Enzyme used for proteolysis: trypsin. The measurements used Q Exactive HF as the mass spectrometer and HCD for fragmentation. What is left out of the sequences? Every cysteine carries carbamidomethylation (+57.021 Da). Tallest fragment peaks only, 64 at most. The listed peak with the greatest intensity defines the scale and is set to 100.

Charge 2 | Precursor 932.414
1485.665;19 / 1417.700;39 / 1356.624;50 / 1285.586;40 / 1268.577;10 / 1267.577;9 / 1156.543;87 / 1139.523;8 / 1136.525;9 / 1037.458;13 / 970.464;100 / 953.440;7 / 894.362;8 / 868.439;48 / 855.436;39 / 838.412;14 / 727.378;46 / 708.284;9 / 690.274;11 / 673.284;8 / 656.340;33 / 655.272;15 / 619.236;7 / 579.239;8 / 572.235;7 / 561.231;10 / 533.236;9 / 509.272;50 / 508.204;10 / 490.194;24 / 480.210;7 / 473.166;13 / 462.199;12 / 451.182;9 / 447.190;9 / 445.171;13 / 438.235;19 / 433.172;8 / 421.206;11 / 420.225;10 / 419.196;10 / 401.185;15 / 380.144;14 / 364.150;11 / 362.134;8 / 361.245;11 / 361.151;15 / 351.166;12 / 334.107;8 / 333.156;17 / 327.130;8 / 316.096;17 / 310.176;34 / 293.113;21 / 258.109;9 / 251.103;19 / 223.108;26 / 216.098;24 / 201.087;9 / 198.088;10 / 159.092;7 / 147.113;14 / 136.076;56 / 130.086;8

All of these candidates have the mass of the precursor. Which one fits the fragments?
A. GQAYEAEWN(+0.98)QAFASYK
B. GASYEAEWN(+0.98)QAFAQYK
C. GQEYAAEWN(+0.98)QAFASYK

Option B. A count of matched b and y ions gives 2 for A, 17 for B and 2 for C.

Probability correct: 98%
Fragment ions: y1-17 (130.086) | imm(Y) (136.076) | y1 (147.113) | imm(W) (159.092) | b3-18 (198.088) | int(EA) (201.087) | b3 (216.098) | int(SY-28) (223.108) | int(SY) (251.103) | int(YE) (293.113) | y2 (310.176) | b4-18 (361.151) | int(SYE-18) (362.134) | int(YEA) (364.150) | int(SYE) (380.144) | y3-18 (420.225) | y3-17 (421.206) | y3 (438.235) | int(ASYE) (451.182) | int(N(+0.98)QAF) (462.199) | a5 (480.210) | b5-18 (490.194) | b5 (508.204) | y4 (509.272) | b6-18 (561.231) | b6 (579.239) | y5 (656.340) | b7-18 (690.274) | b7 (708.284) | y6 (727.378) | y7-17 (838.412) | y7 (855.436) | b8 (894.362) | y8-17 (953.440) | y8 (970.464) | y9-17 (1139.523) | y9 (1156.543) | y10-18 (1267.577) | y10-18+i (1268.577) | y10 (1285.586) | y11 (1356.624) | y12 (1485.665)